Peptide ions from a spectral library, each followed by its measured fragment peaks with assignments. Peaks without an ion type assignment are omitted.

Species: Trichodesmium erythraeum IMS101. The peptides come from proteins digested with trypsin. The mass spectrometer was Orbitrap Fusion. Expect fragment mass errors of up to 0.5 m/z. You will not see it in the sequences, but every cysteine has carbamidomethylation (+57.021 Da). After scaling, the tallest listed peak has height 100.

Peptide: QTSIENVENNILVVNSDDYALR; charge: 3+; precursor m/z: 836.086
175.08 24 y1
413.15 22 b4-NH3
522.28 68 y4
523.27 28 y4 M+1
637.28 48 y5
638.31 20 y5 M+1
656.26 17 b6-NH3
678.42 21 b12++
752.34 21 y6
754.35 23 b7-H2O
755.32 35 b7-NH3
756.29 21 b7-NH3 M+1
772.31 20 b7
839.43 30 y7
883.38 20 b8-H2O
936.39 17 y8-NH3
953.42 79 y8
954.39 58 y8 M+1
1035.42 23 y9-NH3
1052.41 100 y9
1053.44 71 y9 M+1
1112.43 35 b10-NH3
1113.47 23 b10-NH3 M+1
1129.50 24 b10
1130.48 20 b10 M+1
1151.53 89 y10
1152.46 74 y10 M+1
1264.55 49 y11
ID confidence: confident, 99%

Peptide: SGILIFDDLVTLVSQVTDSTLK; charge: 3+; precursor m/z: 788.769
240.19 17 b3-H2O
258.09 46 b3
343.18 22 y3-H2O or a4
361.35 14 y3
371.21 51 b4
448.27 36 y4
484.16 30 b5
563.29 27 y5
664.30 64 y6
746.32 18 b7 or y7-NH3
763.38 78 y7
764.32 18 y7 M+1
843.45 15 b8-H2O
873.42 14 y8-H2O
891.40 16 y8
978.48 100 y9
979.48 27 y9 M+1
1077.51 62 y10
1078.38 17 y10 M+1
1291.68 23 y12
ID confidence: confident, 99%

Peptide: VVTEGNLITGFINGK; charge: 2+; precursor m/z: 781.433
147.16 11 y1
171.13 34 a2
199.13 25 b2
204.14 10 y2
300.14 13 b3
301.15 17 y3-NH3
318.14 100 y3
414.24 13 y4-NH3
429.21 11 b4
431.24 22 y4
578.27 11 y5
583.25 17 b6-NH3
635.30 23 y6
696.35 13 b7-NH3
713.36 10 b7
736.34 60 y7
737.34 22 y7 M+1
832.37 9 y8-NH3
849.44 36 y8
850.46 11 y8 M+1
1133.58 17 y11
1134.58 10 y11 M+1
1245.62 50 y12-NH3
1246.59 21 y12-NH3 M+1
ID confidence: confident, 99%

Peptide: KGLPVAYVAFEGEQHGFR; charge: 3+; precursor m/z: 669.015
136.10 32 Imm-Y
175.14 31 y1
299.19 21 b3
304.16 100 y2-H2O
516.25 30 y4
566.27 30 b6
729.35 41 b7
730.34 25 b7 M+1
773.24 25 y6
828.46 30 b8
830.38 77 y7
831.37 41 y7 M+1
899.42 29 b9
942.34 25 y8-NH3
959.42 49 y8
960.39 20 y8 M+1
1106.54 35 y9
1107.41 25 y9 M+1
1177.53 63 y10
1178.49 50 y10 M+1
ID confidence: confident, 99%